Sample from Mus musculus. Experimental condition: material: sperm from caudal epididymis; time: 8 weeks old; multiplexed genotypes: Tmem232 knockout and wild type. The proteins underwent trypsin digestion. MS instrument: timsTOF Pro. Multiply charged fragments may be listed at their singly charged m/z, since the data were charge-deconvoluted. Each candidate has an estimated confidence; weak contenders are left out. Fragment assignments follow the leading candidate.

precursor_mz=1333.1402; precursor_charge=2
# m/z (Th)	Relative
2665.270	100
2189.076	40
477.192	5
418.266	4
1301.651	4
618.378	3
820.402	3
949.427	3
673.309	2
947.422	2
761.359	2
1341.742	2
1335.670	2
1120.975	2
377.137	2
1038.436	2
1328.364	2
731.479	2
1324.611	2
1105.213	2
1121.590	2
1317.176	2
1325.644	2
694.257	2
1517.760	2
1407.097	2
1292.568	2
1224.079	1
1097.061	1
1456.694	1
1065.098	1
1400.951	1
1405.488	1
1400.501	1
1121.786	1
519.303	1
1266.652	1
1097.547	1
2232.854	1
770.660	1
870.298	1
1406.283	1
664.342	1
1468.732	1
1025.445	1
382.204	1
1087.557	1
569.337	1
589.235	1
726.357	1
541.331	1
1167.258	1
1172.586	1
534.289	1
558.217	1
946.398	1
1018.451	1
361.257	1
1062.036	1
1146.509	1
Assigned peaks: 418.27 y4, 618.38 y6 +VT, 731.48 y7 +I, 2189.08 y20, 477.19 b4, 673.31 b6 +PV, 820.40 b7 +F, 949.43 b8 +E, 1018.45 b9-H2O, 1324.61 precursor-NH3++, 2665.27 precursor
Best candidate: N[Deamidated]DFVPVFESSSNSM[Oxidation]TFQIVTGLTK (0.80); something unlisted (0.20)
Neutral mass: 2664.266 Da